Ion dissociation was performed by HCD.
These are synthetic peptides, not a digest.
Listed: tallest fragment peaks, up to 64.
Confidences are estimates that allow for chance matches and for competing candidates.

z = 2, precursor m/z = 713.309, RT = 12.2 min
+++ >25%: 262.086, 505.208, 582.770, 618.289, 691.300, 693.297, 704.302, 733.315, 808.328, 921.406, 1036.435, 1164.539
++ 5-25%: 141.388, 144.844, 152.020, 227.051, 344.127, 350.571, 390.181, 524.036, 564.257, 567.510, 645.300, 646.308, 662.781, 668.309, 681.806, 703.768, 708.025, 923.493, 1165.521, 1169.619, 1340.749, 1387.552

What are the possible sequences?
{"TC(cam)KDIDEC(cam)QTR": "99%"}

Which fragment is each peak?
262.086 = b2, 390.181 = b3, 505.208 = b4, 564.257 = y4, 582.770 = y9^2, 618.289 = b5, 662.781 = y10^2, 693.297 = y5, 704.302 = p-H2O^2, 733.315 = b6, 808.328 = y6, 921.406 = y7, 1036.435 = y8, 1164.539 = y9

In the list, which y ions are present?
y4, y5, y6, y7, y8, y9 and y10.

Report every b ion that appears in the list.
b2, b3, b4, b5 and b6.

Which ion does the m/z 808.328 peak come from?
You are looking at y6 at m/z 808.328, which corresponds to the last 6 residues (DECQTR), charge 1+.